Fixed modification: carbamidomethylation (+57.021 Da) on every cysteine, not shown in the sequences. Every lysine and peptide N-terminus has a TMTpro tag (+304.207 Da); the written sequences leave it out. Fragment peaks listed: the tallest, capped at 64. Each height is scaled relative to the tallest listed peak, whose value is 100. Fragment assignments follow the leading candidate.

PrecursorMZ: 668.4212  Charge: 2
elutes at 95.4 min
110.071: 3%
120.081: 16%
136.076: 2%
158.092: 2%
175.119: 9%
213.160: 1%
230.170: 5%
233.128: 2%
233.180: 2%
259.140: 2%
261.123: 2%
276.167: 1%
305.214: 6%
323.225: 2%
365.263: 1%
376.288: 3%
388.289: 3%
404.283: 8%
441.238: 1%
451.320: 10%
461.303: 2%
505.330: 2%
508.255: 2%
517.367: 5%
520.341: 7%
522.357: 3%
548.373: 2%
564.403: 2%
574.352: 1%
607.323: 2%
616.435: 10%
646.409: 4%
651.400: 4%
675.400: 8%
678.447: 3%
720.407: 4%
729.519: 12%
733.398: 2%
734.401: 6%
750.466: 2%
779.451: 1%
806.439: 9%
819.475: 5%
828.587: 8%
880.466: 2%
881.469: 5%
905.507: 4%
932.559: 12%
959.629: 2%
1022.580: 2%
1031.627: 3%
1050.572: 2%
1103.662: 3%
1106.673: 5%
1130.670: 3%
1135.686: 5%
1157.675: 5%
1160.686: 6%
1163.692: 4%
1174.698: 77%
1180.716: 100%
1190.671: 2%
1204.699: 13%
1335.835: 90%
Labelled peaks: y1 (175.12); y2 (276.17); y4 (508.26); y5 (607.32); y6 (720.41); y7 (819.48); y8 (932.56); b1 (404.28); b2 (517.37); b3 (616.44); b4 (729.52); b5 (828.59); b6 (959.63); y1-NH3 (158.09); y2-NH3 (259.14); a1 (376.29); parent (1335.84); whole tag (305.21)
Match: VLVIVMTTR
Chance of being right: 99%
Formula: C54[13C]7H111N13[15N]2O15S | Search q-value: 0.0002 | Measured neutral mass: 1334.828 Da | Residues whose order the peaks leave open: none

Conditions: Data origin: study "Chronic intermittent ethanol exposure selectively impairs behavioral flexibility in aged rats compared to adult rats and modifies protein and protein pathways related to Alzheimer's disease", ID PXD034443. The sample was prepared from Rattus norvegicus. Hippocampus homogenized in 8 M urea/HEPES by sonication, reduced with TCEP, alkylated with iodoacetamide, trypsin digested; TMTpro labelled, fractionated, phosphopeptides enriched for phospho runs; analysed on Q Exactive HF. Sample conditions: material: hippocampus; time: young adult (8 weeks old at start); tmt mix: ethanol gavage and water gavage rats; fraction: 8. Protein cleavage by trypsin. These spectra were measured on Q Exactive HF.